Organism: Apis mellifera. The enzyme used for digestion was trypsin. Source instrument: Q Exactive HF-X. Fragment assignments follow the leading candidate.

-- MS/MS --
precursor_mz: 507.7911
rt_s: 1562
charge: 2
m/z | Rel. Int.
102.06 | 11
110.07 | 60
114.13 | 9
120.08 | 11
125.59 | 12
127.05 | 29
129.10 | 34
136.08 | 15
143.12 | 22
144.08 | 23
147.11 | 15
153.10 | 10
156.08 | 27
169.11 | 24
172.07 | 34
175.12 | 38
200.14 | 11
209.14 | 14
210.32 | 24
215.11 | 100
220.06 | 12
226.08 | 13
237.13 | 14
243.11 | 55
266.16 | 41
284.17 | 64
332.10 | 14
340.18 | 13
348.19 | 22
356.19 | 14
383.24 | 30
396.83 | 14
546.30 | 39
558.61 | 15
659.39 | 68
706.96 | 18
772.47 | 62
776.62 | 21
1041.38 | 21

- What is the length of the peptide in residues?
  8 residues.

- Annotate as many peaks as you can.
  110.07: imm. H | 129.10: y1-H2O | 136.08: imm. Y | 144.08: a1 | 147.11: y1 | 172.07: b1 | 209.14: int. VH-CO | 215.11: a2 | 226.08: b2-NH3 | 237.13: int. VH | 243.11: b2 | 266.16: y2-H2O | 284.17: y2 | 356.19: b3 | 383.24: y3 | 546.30: y4 | 659.39: y5 | 772.47: y6

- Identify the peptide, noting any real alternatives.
  [+57.0215]-NALIYVHK
Assignment confidence: highly likely, 85%

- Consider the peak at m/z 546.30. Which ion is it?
  Ion y4 is the peak at m/z 546.30: the last 4 residues (YVHK), charge 1+.